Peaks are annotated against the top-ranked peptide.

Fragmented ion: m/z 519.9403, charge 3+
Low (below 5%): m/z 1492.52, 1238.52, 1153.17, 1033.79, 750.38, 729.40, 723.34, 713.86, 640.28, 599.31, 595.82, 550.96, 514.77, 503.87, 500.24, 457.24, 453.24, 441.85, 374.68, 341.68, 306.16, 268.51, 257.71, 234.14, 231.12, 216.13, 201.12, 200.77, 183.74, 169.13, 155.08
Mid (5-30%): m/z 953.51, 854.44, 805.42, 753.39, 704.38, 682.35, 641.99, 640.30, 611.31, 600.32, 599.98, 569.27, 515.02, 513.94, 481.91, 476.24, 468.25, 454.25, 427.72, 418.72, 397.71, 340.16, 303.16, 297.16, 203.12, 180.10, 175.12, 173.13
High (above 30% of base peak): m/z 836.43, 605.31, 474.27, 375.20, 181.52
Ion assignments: {"175.12": "y1", "375.20": "y3", "474.27": "y4", "605.31": "y5", "303.16": "y5^2", "704.38": "y6", "805.42": "y7", "453.24": "b5", "611.31": "b7", "682.35": "b8", "753.39": "b9", "854.44": "b10", "953.51": "b11", "457.24": "y4-17", "713.86": "y15-18^2", "836.43": "b10-18", "513.94": "precursor-18^3", "155.08": "internal-PG", "173.13": "internal-TV-28", "201.12": "internal-TV", "203.12": "internal-VM-28", "231.12": "internal-VM", "340.16": "internal-PGGQ"}
Best hit: IPGGQTGAATVMVAER
Probability: 0.98
Also possible: none
Modifications: none | Chemical formula: C65H112N20O22S | Theoretical neutral mass: 1556.7981 Da | Share of listed intensity explained: 61% | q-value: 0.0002 | Organism: Chlamydomonas reinhardtii

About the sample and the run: Source organism: Chlamydomonas reinhardtii. The sample: strain: CC-4422 (dhc1b-3, mt+); genotype: dhc1b-3 temperature-sensitive dynein-2 heavy chain mutant; material: cilia; treatment: 34 °C for 10 hours, in situ DSSO cross-linking; medium: Tris-acetate-phosphate (TAP); extract: DSSO cross-linked peptides, size exclusion chromatography fraction; fraction: SEC C4. Proteolysis: trypsin. Spectrometer: Orbitrap Eclipse.